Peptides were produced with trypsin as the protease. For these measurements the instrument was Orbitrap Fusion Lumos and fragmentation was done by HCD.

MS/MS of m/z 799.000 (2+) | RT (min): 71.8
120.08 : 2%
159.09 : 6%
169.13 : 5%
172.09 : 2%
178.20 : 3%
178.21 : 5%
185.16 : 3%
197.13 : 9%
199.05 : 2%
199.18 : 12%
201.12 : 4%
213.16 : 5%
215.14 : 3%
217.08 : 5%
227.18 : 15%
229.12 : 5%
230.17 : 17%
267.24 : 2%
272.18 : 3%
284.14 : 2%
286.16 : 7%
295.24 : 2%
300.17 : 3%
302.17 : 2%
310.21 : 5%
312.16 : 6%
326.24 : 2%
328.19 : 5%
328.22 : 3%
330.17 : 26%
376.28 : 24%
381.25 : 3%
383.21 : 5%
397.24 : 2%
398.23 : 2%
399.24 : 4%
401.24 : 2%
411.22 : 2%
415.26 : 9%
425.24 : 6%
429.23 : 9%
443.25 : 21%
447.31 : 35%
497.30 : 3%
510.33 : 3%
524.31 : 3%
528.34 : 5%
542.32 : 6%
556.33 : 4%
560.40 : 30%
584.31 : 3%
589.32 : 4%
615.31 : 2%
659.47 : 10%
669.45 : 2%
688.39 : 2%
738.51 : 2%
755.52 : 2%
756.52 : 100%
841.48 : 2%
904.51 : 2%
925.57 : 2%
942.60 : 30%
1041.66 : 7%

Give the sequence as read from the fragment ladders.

Precursor neutral mass is 1595.985 Da (m/z 799.000, charge state 2+).

From a start of water plus a proton (19.018), the y ions read from the C-terminal end:
y1 376.28: +357.26 = K(+229.16)
y2 447.31: +71.03 = A
y3 560.40: +113.09 = L/I
y4 659.47: +99.07 = V
y5 756.52: +97.05 = P
y6 942.60: +186.08 = W
y7 1041.66: +99.06 = V
From the final y ion to the full peptide (MH+): 555.33 = a stretch of undetermined residues

The b series is read from the N-terminus and starts from a proton (1.007):
b2 227.18: +226.17 = a gap consistent with L/I + L/I
b3 328.22: +101.04 = T
b4 443.25: +115.03 = D
b5 556.33: +113.08 = L/I
b7 841.48: +285.15 = a gap that could be E + R, or V + W

Result: <226.17>TDLVWPVLAK(tmt), incomplete where a mass is shown. I and L are not distinguished.

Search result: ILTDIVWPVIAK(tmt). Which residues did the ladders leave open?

226.17 Da is IL, whose residues add up to 226.168.
Total: 1595.985 Da calculated, 1595.985 Da from the precursor.

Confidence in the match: confident
Identified fragments: Imm-W 159.09 | internal-PV-28 169.13 | internal-IV-28 185.16 | internal-PV 197.13 | a2 199.18 | internal-DI-28 201.12 | internal-IV 213.16 | internal-LT 215.14 | internal-TD 217.08 | b2 227.18 | internal-DI 229.12 | tag ion 230.17 | internal-WP 284.14 | internal-VW 286.16 | b3-18 310.21 | internal-LTD-18 312.16 | internal-DIV 328.19 | b3 328.22 | internal-LTD 330.17 | y1 376.28 | internal-PVIA 381.25 | internal-VWP 383.21 | internal-IVW 399.24 | a4 415.26 | b4-18 425.24 | internal-TDIV 429.23 | b4 443.25 | y2 447.31 | a5 528.34 | b5 556.33 | y3 560.40 | y4 659.47 | y5 756.52 | b7 841.48 | y6-17 925.57 | y6 942.60 | y7 1041.66